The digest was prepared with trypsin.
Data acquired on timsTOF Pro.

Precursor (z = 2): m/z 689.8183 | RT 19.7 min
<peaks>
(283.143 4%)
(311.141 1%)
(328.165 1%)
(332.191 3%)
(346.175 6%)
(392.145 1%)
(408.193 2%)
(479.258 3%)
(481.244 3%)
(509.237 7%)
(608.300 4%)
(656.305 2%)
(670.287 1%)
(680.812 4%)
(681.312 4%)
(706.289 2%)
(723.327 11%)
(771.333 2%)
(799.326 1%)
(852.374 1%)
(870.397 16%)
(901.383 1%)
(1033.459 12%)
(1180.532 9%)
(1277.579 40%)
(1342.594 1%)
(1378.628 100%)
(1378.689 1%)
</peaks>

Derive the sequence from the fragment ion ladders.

Taking the precursor at m/z 689.8183 with its charge of 2+, we get a neutral mass of 1377.622 Da.

y series, reading in from the C-terminus, initial value water plus a proton (19.018):
y? 332.191: +313.173 = an unassigned stretch
y? 479.258: +147.067 = F
y? 608.300: +129.042 = E
y? 723.327: +115.027 = D
y? 870.397: +147.070 = F
y? 1033.459: +163.062 = Y
y? 1180.532: +147.073 = F
y? 1277.579: +97.047 = P
Step from the final y ion to the whole peptide (MH+): 101.05 = T

b ions in order from the N-terminus, measured from a proton (1.007):
b? 346.175: +345.168 = an unassigned stretch
b? 509.237: +163.062 = Y
b? 656.305: +147.068 = F
b? 771.333: +115.028 = D

Partial sequence: TPFYFDEF<gap 313.173>.

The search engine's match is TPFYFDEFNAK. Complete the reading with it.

- NAK: calculated 313.175, observed 313.173
The peptide's calculated mass is 1377.624 Da.

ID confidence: firm
Ions assigned: 1378.628: parent, 1277.579: y10, 870.397: y7, 1033.459: y8, 723.327: y6, 1180.532: y9, 509.237: b4, 346.175: b3, 681.312: parent-H2O²⁺ M+1, 680.812: parent-H2O²⁺, 608.300: y5, 481.244: a4, 332.191: y3, 479.258: y4, 771.333: b6, 408.193: PFY internal, 656.305: b5, 328.165: b3-H2O, 392.145: FDE internal, 670.287: PFYFD internal, 799.326: PFYFDE internal